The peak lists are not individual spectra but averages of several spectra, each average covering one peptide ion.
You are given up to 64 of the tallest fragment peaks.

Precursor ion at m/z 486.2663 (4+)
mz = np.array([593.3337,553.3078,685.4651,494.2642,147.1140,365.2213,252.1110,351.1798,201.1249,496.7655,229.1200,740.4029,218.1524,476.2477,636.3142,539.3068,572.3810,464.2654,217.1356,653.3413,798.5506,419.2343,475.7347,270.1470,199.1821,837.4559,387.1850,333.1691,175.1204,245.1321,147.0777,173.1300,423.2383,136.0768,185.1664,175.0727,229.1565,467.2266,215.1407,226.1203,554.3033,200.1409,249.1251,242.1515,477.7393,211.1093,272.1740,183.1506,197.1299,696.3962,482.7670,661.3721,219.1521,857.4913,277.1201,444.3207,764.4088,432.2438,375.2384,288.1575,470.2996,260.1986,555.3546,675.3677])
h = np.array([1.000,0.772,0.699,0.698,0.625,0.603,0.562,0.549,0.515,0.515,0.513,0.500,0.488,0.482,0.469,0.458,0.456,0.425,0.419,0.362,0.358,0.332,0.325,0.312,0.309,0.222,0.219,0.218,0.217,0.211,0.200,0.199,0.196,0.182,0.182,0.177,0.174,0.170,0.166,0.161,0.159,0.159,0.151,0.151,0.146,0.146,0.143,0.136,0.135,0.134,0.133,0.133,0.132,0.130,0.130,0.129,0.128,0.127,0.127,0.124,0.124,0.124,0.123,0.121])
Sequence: HNVIGDKVELPFVEFAK (confident)
Chemical formula: C91H140N22O25; Calculated monoisotopic mass: 1941.0360 Da; From protein: RepFIB replication protein A (repB, Q57154); Protein's organism: Escherichia coli; Order not shown by the fragments: H1-N2, G5-D6
Peak labels: 593.3337: y5, 553.3078: b10^2+, 494.2642: y4, 147.1140: y1, 365.2213: y3, 252.1110: b2, 351.1798: b3, 201.1249: y2-17, 496.7655: b9^2+, 229.1200: internal VE, 740.4029: y6, 218.1524: y2, 476.2477: y4-18, 636.3142: b6, 464.2654: b4, 217.1356: internal PF-28, 419.2343: y7^2+, 837.4559: y7, 333.1691: b3-18, 245.1321: internal PF, 423.2383: b8-18^2+, 200.1409: y2-18, 249.1251: internal EF-28, 211.1093: internal VE-18, 219.1521: y2 isotope, 277.1201: internal EF, 764.4088: b7, 432.2438: b8^2+, 470.2996: internal KVEL, 675.3677: b12^2+

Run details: Origin (species): Escherichia coli. The technique used to fragment the peptides was HCD.